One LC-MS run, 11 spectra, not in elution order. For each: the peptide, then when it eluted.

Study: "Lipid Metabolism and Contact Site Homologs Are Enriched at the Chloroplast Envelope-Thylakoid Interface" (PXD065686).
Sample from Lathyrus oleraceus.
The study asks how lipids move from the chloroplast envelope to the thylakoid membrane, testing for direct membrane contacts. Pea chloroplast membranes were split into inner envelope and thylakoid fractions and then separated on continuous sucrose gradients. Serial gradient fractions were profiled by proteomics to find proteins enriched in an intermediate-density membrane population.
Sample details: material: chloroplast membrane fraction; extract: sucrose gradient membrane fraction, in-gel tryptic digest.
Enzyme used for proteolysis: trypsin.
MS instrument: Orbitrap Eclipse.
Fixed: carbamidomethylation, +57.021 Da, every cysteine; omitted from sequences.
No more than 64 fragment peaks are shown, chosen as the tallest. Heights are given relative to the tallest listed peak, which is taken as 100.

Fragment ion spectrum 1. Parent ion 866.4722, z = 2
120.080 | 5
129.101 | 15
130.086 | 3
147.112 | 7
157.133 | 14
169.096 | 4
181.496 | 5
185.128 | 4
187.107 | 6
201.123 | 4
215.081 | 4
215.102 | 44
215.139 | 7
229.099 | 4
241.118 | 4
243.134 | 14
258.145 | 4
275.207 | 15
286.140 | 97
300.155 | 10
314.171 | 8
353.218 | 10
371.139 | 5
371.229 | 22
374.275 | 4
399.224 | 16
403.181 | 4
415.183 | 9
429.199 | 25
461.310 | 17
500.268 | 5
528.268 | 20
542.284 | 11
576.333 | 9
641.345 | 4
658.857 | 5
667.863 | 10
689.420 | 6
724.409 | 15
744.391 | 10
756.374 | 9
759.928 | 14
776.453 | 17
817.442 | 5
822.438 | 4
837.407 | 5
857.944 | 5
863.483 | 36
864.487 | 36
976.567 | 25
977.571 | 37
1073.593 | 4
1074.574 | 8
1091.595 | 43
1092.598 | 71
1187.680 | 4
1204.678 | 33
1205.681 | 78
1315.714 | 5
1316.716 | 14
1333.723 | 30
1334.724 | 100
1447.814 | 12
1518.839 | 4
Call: VDAIELDLSSLDSVKK - high, 99%
Labelled peaks:
m/z 129.10: y1-H2O
m/z 130.09: y1-NH3
m/z 147.11: y1
m/z 157.13: int(AI-CO)
m/z 185.13: int(AI)
m/z 187.11: a2
m/z 201.12: int(LS)
m/z 215.10: b2
m/z 215.14: int(IE-CO)
m/z 243.13: int(IE)
m/z 258.15: a3
m/z 275.21: y2
m/z 286.14: b3
m/z 300.16: int(DAI)
m/z 314.17: int(AIE)
m/z 371.23: a4
m/z 374.28: y3
m/z 399.22: b4
m/z 403.18: int(DLSS)
m/z 429.20: int(DAIE)
m/z 461.31: y4
m/z 500.27: a5
m/z 528.27: b5
m/z 576.33: y5
m/z 641.35: b6
m/z 658.86: y12-NH3^2
m/z 689.42: y6
m/z 756.37: b7
m/z 776.45: y7
m/z 863.48: y8
m/z 864.49: y8 M+1
m/z 976.57: y9
m/z 1073.59: y10-H2O
m/z 1074.57: y10-NH3
m/z 1091.60: y10
m/z 1204.68: y11
m/z 1315.71: y12-H2O
m/z 1333.72: y12
RT (min): 82.2

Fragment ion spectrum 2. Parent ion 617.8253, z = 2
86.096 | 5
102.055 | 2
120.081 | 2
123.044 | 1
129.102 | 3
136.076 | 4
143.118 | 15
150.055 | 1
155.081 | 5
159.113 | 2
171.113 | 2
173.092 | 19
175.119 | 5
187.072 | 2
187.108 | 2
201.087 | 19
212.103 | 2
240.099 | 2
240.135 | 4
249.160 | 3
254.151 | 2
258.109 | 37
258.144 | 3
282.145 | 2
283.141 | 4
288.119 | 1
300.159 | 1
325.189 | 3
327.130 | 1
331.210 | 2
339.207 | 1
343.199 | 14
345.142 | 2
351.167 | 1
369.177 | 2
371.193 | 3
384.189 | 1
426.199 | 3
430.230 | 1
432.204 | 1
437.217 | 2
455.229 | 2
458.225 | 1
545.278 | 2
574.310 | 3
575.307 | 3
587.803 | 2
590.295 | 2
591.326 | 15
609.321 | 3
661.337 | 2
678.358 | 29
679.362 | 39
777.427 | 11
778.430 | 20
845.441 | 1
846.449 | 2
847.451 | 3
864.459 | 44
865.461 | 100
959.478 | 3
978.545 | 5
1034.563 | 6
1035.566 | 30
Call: AEGISVSPYGVR - high, 99%
Labelled peaks:
m/z 86.10: imm. L/I
m/z 102.06: imm. E
m/z 136.08: imm. Y
m/z 143.12: int(GI-CO)
m/z 159.11: int(SV-CO)
m/z 171.11: int(GI)
m/z 173.09: a2
m/z 175.12: y1
m/z 187.07: int(EG)
m/z 187.11: int(SV)
m/z 201.09: b2
m/z 240.10: b3-H2O
m/z 240.14: int(GIS-H2O)
m/z 258.11: b3
m/z 258.14: int(GIS)
m/z 331.21: y3
m/z 343.20: a4
m/z 371.19: b4
m/z 430.23: a5
m/z 458.23: b5
m/z 591.33: y5
m/z 661.34: y6-NH3
m/z 678.36: y6
m/z 777.43: y7
m/z 846.45: y8-H2O
m/z 864.46: y8
m/z 1034.56: y10
RT (min): 51.6

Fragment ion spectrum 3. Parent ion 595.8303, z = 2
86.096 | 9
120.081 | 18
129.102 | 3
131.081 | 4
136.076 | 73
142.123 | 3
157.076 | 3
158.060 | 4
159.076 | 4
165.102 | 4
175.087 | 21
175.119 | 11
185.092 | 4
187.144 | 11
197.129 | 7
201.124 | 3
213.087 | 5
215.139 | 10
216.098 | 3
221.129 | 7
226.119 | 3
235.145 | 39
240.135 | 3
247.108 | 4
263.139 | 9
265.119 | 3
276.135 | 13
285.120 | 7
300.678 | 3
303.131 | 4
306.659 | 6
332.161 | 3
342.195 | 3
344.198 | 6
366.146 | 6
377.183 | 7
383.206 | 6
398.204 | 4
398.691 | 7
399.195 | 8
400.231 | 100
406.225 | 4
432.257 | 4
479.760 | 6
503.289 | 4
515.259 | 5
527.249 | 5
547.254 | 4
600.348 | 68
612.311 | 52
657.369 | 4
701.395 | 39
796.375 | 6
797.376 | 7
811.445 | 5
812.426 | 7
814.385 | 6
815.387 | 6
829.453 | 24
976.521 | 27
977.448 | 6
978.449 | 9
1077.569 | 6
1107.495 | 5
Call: ITFQTPAGLSR - high, 99%
Labelled peaks:
m/z 86.10: imm. L/I
m/z 120.08: imm. F
m/z 175.12: y1
m/z 187.14: a2
m/z 197.13: b2-H2O
m/z 215.14: b2
m/z 226.12: int(PAG)
m/z 300.68: y6^2
m/z 342.20: y7-H2O^2
m/z 344.20: b3-H2O
m/z 377.18: int(TFQ)
m/z 398.20: int(QTPA)
m/z 406.23: y8-H2O^2
m/z 432.26: y4
m/z 479.76: y9-H2O^2
m/z 503.29: y5
m/z 600.35: y6
m/z 701.40: y7
m/z 811.45: y8-H2O
m/z 812.43: y8-NH3
m/z 829.45: y8
m/z 976.52: y9
m/z 1077.57: y10
RT (min): 60.2

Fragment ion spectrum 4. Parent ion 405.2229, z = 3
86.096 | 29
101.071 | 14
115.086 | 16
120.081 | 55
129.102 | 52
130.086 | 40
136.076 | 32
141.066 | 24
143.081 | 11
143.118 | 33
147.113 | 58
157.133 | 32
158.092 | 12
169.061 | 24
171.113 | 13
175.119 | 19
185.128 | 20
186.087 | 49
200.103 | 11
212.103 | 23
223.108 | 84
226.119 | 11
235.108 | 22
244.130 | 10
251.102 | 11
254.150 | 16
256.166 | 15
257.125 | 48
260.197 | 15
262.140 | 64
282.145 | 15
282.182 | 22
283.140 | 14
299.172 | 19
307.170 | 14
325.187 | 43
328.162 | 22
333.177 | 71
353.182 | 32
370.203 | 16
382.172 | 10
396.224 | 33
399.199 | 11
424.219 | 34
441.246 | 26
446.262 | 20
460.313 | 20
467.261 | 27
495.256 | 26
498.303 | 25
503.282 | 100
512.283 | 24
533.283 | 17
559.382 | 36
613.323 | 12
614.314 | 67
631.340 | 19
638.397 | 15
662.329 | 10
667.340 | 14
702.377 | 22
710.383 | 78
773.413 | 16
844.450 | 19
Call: ANALAAAQGLADK - high, 99%
Labelled peaks:
m/z 86.10: imm. L/I
m/z 101.07: imm. Q
m/z 115.09: int(AA-CO)
m/z 129.10: y1-H2O
m/z 130.09: y1-NH3
m/z 143.08: int(AA)
m/z 143.12: int(GL-CO)
m/z 147.11: y1
m/z 157.13: int(AL-CO)
m/z 158.09: a2
m/z 169.06: b2-NH3
m/z 171.11: int(GL)
m/z 185.13: int(AL)
m/z 186.09: b2
m/z 200.10: int(AQ)
m/z 244.13: y2-H2O
m/z 256.17: int(ALA)
m/z 257.13: b3
m/z 262.14: y2
m/z 299.17: int(NAL)
m/z 307.17: y6-H2O^2
m/z 328.16: int(AAQG)
m/z 333.18: y3
m/z 353.18: b4-NH3
m/z 424.22: b5-NH3
m/z 441.25: b5
m/z 446.26: y4
m/z 495.26: b6-NH3
m/z 503.28: y5
m/z 512.28: b6
m/z 614.31: y6-NH3
m/z 631.34: y6
m/z 702.38: y7
m/z 773.41: y8
m/z 844.45: y9
RT (min): 49.2

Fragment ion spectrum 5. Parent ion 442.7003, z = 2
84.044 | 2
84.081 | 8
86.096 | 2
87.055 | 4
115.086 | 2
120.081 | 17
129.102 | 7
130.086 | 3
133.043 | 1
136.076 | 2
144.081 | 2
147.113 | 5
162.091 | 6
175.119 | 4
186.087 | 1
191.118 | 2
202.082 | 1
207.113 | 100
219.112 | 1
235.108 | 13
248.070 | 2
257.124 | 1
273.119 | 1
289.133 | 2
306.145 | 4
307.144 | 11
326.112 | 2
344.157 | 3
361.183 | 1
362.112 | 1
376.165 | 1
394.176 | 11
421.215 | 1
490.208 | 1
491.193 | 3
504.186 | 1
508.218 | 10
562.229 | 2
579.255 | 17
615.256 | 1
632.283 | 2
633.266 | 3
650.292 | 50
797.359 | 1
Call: SFAANSCK - high, 99%
Labelled peaks:
m/z 84.08: imm. K-NH3
m/z 87.06: imm. N
m/z 120.08: imm. F
m/z 129.10: y1-H2O
m/z 130.09: y1-NH3
m/z 133.04: imm. C(cam)
m/z 147.11: y1
m/z 186.09: int(AN)
m/z 191.12: int(FA-CO)
m/z 202.08: int(NS)
m/z 207.11: a2
m/z 219.11: int(FA)
m/z 235.11: b2
m/z 248.07: int(SC)
m/z 257.12: int(AAN)
m/z 273.12: int(ANS)
m/z 289.13: y2-H2O
m/z 306.15: b3
m/z 307.14: y2
m/z 344.16: int(AANS)
m/z 362.11: int(NSC)
m/z 376.17: y3-H2O
m/z 394.18: y3
m/z 490.21: y4-H2O
m/z 491.19: y4-NH3
m/z 508.22: y4
m/z 562.23: y5-NH3
m/z 579.26: y5
m/z 632.28: y6-H2O
m/z 633.27: y6-NH3
m/z 650.29: y6
m/z 797.36: y7
RT (min): 12.6

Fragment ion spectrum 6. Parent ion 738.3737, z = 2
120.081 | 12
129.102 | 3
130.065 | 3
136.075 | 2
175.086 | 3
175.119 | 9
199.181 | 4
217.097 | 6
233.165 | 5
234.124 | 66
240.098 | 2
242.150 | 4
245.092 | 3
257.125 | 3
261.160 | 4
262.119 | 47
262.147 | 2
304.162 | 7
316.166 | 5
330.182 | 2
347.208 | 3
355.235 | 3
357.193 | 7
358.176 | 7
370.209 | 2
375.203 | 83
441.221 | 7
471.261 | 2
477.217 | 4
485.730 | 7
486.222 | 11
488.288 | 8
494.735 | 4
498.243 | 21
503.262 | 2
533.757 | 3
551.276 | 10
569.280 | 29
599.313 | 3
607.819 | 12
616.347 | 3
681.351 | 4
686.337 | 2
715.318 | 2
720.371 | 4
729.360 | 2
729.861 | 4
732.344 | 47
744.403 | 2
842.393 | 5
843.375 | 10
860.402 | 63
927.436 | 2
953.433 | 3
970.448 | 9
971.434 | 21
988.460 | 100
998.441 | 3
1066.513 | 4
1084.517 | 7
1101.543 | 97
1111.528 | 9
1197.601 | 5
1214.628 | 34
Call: NFLLQQYAGHER - high, 99%
Labelled peaks:
m/z 120.08: imm. F
m/z 136.08: imm. Y
m/z 175.12: y1
m/z 233.17: int(FL-CO)
m/z 234.12: a2
m/z 242.15: int(LQ)
m/z 245.09: b2-NH3
m/z 257.13: int(QQ)
m/z 261.16: int(FL)
m/z 262.12: b2
m/z 304.16: y2
m/z 347.21: a3
m/z 355.24: int(LLQ)
m/z 357.19: b3-H2O
m/z 358.18: b3-NH3
m/z 370.21: int(LQQ)
m/z 375.20: b3
m/z 441.22: y3
m/z 471.26: b4-NH3
m/z 485.73: y8-H2O^2
m/z 486.22: y8-NH3^2
m/z 488.29: b4
m/z 494.74: y8^2
m/z 498.24: y4
m/z 551.28: y9^2
m/z 569.28: y5
m/z 607.82: y10^2
m/z 616.35: b5
m/z 681.35: y11^2
m/z 715.32: y6-NH3
m/z 729.86: parent-NH3^2
m/z 732.34: y6
m/z 744.40: b6
m/z 842.39: y7-H2O
m/z 843.38: y7-NH3
m/z 860.40: y7
m/z 970.45: y8-H2O
m/z 971.43: y8-NH3
m/z 988.46: y8
m/z 1084.52: y9-NH3
m/z 1101.54: y9
m/z 1197.60: y10-NH3
m/z 1214.63: y10
RT (min): 51.7

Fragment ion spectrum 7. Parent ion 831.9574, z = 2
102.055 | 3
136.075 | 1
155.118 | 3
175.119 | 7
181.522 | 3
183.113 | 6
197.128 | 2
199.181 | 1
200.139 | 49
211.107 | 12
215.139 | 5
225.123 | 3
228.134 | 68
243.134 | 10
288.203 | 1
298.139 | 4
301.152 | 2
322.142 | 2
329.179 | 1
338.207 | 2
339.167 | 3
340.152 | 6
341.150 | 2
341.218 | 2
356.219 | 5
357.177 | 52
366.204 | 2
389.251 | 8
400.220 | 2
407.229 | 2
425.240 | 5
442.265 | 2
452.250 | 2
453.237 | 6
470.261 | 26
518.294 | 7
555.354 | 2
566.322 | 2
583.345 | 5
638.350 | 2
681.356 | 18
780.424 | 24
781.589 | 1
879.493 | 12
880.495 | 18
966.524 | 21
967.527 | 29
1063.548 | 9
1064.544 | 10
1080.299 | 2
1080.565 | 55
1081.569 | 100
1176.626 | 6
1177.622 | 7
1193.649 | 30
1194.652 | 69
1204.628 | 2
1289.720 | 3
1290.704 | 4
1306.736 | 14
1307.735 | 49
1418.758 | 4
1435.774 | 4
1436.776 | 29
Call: NLELINSVVYETLR - high, 99%
Labelled peaks:
m/z 102.06: imm. E
m/z 136.08: imm. Y
m/z 175.12: y1
m/z 197.13: int(TL-H2O)
m/z 200.14: a2
m/z 211.11: b2-NH3
m/z 215.14: int(TL)
m/z 225.12: int(LE-H2O)
m/z 228.13: b2
m/z 243.13: int(LE)
m/z 288.20: y2
m/z 301.15: int(NSV)
m/z 329.18: a3
m/z 338.21: int(LEL-H2O)
m/z 339.17: b3-H2O
m/z 340.15: b3-NH3
m/z 341.22: int(LIN)
m/z 356.22: int(LEL)
m/z 357.18: b3
m/z 389.25: y3
m/z 400.22: int(NSVV)
m/z 442.27: a4
m/z 452.25: b4-H2O
m/z 453.24: b4-NH3
m/z 470.26: b4
m/z 518.29: y4
m/z 555.35: a5
m/z 566.32: b5-NH3
m/z 583.35: b5
m/z 681.36: y5
m/z 780.42: y6
m/z 879.49: y7
m/z 966.52: y8
m/z 1063.55: y9-NH3
m/z 1064.54: y9-NH3 M+1
m/z 1080.57: y9
m/z 1176.63: y10-NH3
m/z 1177.62: y10-NH3 M+1
m/z 1193.65: y10
m/z 1289.72: y11-NH3
m/z 1306.74: y11
m/z 1418.76: y12-NH3
m/z 1435.77: y12
RT (min): 101.1

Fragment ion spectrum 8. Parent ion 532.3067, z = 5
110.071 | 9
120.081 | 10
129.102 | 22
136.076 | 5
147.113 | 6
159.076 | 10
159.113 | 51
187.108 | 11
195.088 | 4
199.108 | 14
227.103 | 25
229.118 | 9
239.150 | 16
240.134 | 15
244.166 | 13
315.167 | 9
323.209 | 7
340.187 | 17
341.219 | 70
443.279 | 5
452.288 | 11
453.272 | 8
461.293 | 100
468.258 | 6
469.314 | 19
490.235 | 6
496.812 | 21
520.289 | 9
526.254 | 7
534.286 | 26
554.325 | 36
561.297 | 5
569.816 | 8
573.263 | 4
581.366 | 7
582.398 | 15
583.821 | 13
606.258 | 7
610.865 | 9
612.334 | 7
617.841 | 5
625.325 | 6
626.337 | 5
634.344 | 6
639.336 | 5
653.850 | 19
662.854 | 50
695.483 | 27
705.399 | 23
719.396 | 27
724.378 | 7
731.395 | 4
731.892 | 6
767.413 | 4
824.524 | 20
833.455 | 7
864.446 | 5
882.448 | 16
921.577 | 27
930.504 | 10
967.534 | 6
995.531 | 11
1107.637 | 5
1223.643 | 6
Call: SVQKPIYNHVTGLLDAPELIKPPK - high, 99%
Labelled peaks:
m/z 110.07: imm. H
m/z 129.10: y1-H2O
m/z 136.08: imm. Y
m/z 147.11: y1
m/z 159.08: int(TG)
m/z 159.11: a2
m/z 187.11: b2
m/z 199.11: int(PE-CO)
m/z 227.10: int(PE)
m/z 229.12: int(LD)
m/z 244.17: y2
m/z 315.17: b3
m/z 323.21: y3-H2O
m/z 340.19: int(PEL)
m/z 341.22: y3
m/z 452.29: y4-NH3
m/z 453.27: int(PELI)
m/z 461.29: y8^2
m/z 469.31: y4
m/z 496.81: y9^2
m/z 534.29: b9^2
m/z 554.33: y10^2
m/z 581.37: int(PELIK)
m/z 582.40: y5
m/z 583.82: b10^2
m/z 610.87: y11^2
m/z 634.34: b11^2
m/z 653.85: b12-H2O^2
m/z 662.85: b12^2
m/z 695.48: y6
m/z 719.40: b13^2
m/z 724.38: int(PIYNHV)
m/z 824.52: y7
m/z 833.46: b15^2
m/z 921.58: y8
m/z 930.50: b8
m/z 1107.64: y10
RT (min): 80.9

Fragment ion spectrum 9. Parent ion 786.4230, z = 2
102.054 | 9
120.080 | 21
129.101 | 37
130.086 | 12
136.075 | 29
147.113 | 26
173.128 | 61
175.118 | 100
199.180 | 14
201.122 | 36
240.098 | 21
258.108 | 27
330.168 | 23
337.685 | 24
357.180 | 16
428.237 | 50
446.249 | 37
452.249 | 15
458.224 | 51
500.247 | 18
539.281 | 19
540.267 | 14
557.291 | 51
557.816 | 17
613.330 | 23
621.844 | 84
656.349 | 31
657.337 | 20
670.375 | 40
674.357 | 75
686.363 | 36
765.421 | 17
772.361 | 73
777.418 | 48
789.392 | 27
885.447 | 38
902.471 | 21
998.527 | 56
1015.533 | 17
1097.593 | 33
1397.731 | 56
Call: SLEQVLIDIDRDR - high, 99%
Labelled peaks:
m/z 102.05: imm. E
m/z 173.13: a2
m/z 175.12: y1
m/z 201.12: b2
m/z 240.10: int(EQ-H2O)
m/z 258.11: int(EQ)
m/z 330.17: b3
m/z 428.24: y3-H2O
m/z 446.25: y3
m/z 458.22: b4
m/z 500.25: int(DIDR)
m/z 539.28: b5-H2O
m/z 540.27: b5-NH3
m/z 557.29: b5
m/z 557.82: y9^2
m/z 613.33: y10-NH3^2
m/z 621.84: y10^2
m/z 656.35: y5-H2O
m/z 657.34: y5-NH3
m/z 670.38: b6
m/z 674.36: y5
m/z 686.36: y11^2
m/z 772.36: y6-NH3
m/z 777.42: parent-H2O^2
m/z 789.39: y6
m/z 885.45: y7-NH3
m/z 902.47: y7
m/z 998.53: y8-NH3
m/z 1015.53: y8
m/z 1097.59: y9-NH3
m/z 1397.73: b12
RT (min): 82.8

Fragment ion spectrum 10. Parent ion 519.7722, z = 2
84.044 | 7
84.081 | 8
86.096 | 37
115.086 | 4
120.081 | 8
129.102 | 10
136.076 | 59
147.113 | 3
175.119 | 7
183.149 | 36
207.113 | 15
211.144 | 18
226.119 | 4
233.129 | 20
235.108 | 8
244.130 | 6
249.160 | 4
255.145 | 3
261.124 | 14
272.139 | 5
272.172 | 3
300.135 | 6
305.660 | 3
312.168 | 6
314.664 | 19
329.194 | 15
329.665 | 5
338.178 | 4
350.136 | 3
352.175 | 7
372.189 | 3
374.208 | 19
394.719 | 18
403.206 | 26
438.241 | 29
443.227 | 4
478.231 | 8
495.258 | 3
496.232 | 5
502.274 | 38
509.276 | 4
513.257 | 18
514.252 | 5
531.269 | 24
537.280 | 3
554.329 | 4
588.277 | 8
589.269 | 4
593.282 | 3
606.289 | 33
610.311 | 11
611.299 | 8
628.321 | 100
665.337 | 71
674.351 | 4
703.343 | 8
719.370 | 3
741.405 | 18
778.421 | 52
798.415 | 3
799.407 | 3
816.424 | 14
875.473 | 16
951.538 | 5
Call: YPLYVGGNR - high, 99%
Labelled peaks:
m/z 86.10: imm. L/I
m/z 136.08: imm. Y
m/z 175.12: y1
m/z 183.15: int(PL-CO)
m/z 211.14: int(PL)
m/z 233.13: a2
m/z 261.12: b2
m/z 272.14: y2-NH3
m/z 374.21: b3
m/z 403.21: y4
m/z 438.24: y8^2
m/z 502.27: y5
m/z 665.34: y6
m/z 778.42: y7
m/z 875.47: y8
RT (min): 40.3

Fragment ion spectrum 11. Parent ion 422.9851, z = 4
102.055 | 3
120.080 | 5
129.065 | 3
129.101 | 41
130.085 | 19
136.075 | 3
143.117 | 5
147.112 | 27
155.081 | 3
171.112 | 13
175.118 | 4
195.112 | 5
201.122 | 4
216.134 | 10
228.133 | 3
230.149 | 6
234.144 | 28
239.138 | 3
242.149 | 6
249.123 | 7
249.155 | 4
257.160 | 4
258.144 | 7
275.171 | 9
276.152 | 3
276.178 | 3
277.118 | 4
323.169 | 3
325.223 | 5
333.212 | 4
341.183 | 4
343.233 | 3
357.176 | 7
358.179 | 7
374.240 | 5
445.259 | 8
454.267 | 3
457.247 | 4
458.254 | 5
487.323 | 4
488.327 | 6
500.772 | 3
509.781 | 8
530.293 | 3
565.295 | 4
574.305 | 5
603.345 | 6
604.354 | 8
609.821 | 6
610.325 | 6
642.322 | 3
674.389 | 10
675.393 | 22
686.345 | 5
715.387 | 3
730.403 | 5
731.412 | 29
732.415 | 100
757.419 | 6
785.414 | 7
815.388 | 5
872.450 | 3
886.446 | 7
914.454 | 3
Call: TKLQAEELRDTAVSK - high, 99%
Labelled peaks:
m/z 102.06: imm. E
m/z 129.10: y1-H2O
m/z 130.09: y1-NH3
m/z 147.11: y1
m/z 216.13: y2-H2O
m/z 230.15: b2
m/z 234.14: y2
m/z 258.14: int(AVS)
m/z 325.22: b3-H2O
m/z 333.21: y3
m/z 343.23: b3
m/z 445.26: y8^2
m/z 454.27: b4-NH3
m/z 457.25: b8^2
m/z 500.77: y9-H2O^2
m/z 509.78: y9^2
m/z 565.30: y10-H2O^2
m/z 574.31: y10^2
m/z 609.82: y11^2
m/z 610.33: y11^2 M+1
m/z 730.40: y13^2
Probable co-eluting peptide: LGADIVQK, 2+, precursor 422.25. Ions: b2 171.11, b3 242.15, y2 275.17, b4 357.18, y3 374.24, y4 487.32
RT (min): 27.6